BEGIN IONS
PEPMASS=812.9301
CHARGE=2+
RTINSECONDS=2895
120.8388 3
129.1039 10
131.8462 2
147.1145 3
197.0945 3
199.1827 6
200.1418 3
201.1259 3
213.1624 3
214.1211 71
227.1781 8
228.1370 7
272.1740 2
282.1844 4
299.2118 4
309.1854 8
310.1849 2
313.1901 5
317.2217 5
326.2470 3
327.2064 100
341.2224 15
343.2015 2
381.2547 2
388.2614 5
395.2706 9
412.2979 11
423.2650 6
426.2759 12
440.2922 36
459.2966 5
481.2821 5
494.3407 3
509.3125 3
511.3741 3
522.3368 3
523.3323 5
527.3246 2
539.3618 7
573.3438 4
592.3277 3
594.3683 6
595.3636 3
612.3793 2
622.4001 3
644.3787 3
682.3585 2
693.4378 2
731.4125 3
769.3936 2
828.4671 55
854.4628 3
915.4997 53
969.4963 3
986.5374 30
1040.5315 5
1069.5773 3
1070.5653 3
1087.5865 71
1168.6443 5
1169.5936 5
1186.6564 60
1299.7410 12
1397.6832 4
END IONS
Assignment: KVDIEADYVGFNVR
Probability correct: 0.90
Calculated mass: 1623.8257 Da
Precursor mass error: +12.3 ppm
Matched intensity: 3%
Bonds covered: 6 of 13
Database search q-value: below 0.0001
Precursor neutral mass: 1623.846 Da
Peak annotations: 1040.5315 -> y9 | 1397.6832 -> y12 | 969.4963 -> y8 | 854.4628 -> y7 | 592.3277 -> y5 | 343.2015 -> b3

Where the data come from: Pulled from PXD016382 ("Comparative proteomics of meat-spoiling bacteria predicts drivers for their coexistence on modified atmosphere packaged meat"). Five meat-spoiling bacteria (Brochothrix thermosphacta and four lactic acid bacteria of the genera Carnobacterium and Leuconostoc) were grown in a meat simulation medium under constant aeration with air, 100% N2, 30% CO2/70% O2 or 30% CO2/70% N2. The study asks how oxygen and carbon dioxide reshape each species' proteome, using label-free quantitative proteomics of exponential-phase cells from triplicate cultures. Sample details: material: bacterial cells; medium: meat simulation medium; time: exponential growth phase. Proteolysis: trypsin. Measured on Q Exactive HF-X (HCD).